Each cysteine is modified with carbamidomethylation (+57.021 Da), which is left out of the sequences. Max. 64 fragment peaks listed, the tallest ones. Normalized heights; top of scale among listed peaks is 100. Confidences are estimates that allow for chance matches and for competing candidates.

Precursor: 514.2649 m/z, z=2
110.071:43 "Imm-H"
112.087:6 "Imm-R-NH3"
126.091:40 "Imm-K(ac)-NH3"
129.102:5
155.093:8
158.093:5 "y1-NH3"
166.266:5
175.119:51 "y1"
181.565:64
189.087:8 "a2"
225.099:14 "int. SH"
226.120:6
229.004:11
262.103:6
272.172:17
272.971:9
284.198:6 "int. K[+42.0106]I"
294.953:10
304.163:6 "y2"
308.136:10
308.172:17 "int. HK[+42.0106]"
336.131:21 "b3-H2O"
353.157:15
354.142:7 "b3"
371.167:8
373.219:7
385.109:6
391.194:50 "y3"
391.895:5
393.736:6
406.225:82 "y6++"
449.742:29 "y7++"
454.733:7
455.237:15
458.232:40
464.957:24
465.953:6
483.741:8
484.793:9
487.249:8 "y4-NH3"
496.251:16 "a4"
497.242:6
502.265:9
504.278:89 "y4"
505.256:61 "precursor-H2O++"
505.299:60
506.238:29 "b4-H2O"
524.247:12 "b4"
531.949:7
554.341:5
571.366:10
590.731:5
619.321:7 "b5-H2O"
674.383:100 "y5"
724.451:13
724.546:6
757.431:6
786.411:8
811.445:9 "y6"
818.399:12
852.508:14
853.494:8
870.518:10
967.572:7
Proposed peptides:
- ESHK[+42.0106]ISER, probability 0.99
Formula: C42H70N14O16 | Calculated monoisotopic mass: 1026.5094 Da | Error: +5.7 ppm | Share of listed intensity explained: 59% | Cleavages seen: 7 of 7 | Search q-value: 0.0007 | Source protein: Ribosome biogenesis protein NSA2 (NSA2, P40078) | Residues: 31-38 | Protein's organism: Saccharomyces cerevisiae | Precursor neutral mass: 1026.515 Da | Order not shown by the fragments: none

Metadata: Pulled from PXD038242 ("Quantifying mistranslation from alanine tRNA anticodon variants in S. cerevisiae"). The sample was obtained from Saccharomyces cerevisiae. The sample: material: cells; medium: medium lacking leucine and uracil. Protease: trypsin. Run on Orbitrap Eclipse, fragmented with HCD.